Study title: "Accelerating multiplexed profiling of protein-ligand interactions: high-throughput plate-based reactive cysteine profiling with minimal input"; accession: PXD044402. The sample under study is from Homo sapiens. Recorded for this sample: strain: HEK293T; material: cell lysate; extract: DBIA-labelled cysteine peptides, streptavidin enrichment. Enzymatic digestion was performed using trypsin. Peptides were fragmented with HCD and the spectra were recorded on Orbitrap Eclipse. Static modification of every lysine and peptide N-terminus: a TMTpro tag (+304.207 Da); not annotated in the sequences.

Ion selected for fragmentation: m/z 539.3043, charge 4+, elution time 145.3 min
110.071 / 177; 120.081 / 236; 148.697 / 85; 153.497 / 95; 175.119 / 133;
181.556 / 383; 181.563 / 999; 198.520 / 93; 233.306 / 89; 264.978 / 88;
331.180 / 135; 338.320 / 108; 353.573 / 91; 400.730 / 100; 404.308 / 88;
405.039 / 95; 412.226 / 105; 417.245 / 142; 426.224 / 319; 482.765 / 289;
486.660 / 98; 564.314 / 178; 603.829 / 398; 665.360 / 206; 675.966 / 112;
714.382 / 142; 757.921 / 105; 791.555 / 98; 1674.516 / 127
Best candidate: YM[+15.9949]VHLLELAVTFIER
Estimated confidence: 99%
Other possibilities: none
Formula: C94[13C]7H161N21[15N]2O26S
Calculated mass: 2153.1879 Da
Precursor mass error: +0.1 ppm
Bonds covered: 8 of 14
Order not fixed by the main ion series: Y1-V3, L6-E7, L8-V10, I13-E14
Matched peaks: 175.12 [y(1)], 417.25 [y(3)], 564.31 [y(4)], 665.36 [y(5)], 714.38 [b(3)], 426.22 [b(4)++], 482.77 [b(5)++], 603.83 [b(7)++], 110.07 [immonium H], 120.08 [immonium F]